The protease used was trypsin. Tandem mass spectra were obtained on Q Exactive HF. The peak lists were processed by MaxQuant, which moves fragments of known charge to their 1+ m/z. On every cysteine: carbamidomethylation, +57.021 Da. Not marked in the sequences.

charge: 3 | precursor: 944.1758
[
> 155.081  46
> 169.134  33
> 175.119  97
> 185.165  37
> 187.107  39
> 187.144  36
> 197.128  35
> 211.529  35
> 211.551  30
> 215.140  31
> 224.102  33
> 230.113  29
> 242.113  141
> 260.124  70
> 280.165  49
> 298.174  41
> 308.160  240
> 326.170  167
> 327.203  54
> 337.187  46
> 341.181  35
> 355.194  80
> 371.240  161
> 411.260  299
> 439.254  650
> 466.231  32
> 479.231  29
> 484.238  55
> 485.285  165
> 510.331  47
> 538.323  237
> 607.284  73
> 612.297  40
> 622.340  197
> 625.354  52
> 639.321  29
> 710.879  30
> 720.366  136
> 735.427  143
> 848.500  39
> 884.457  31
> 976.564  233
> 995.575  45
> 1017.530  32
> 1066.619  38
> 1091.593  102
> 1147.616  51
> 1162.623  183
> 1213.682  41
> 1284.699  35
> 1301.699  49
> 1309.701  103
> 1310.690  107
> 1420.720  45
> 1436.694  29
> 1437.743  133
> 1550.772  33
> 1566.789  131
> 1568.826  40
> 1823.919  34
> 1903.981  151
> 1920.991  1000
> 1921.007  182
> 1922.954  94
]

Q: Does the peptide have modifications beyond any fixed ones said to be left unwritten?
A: Yes, the peptide is modified: cyclisation to pyroglutamate on the N-terminus.

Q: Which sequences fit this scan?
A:
* (pyro)-QTILVSATIPGSIEQFADQLLHNPVR (99%)

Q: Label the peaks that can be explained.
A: 175.119 y(1), 371.240 y(3), 485.285 y(4), 622.340 y(5), 735.427 y(6), 848.500 y(7), 976.564 y(8), 1091.593 y(9), 1162.623 y(10), 1309.701 y(11), 1437.743 y(12), 1566.789 y(13), 1823.919 y(16), 1920.991 y(17), 1017.530 y(18)^2+, 326.170 b(3), 439.254 b(4), 538.323 b(5), 625.354 b(6), 1420.720 y(12)-NH3, 710.879 y(12)-NH3^2+, 1903.981 y(17)-NH3, 308.160 b(3)-H2O, 298.174 a(3), 411.260 a(4), 510.331 a(5), 155.081 internal PG, 169.134 internal PV-CO, 187.107 internal VS, 187.144 internal TI-CO, 197.128 internal PV, 215.140 internal TI, 224.102 internal PGS-H2O, 242.113 internal PGS, 260.124 internal SAT, 355.194 internal IPGS, 484.238 internal PGSIE, 612.297 internal PGSIEQ

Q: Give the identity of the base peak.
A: What appears at m/z 1920.991 is y(17), namely the last 17 residues (PGSIEQFADQLLHNPVR), charge 1+.

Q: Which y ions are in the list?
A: y1, y3, y4, y5, y6, y7, y8, y9, y10, y11, y12, y13, y16, y17 and y18.

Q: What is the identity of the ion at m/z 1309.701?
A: Peak at m/z 1309.701, assigned y(11): the last 11 residues (FADQLLHNPVR), charge 1+.

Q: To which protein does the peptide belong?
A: Probable ATP-dependent RNA helicase DDX59 (Ddx59, A0A9J7JQY5), residues 377 to 402 (not unique: other genes encoding it, 1).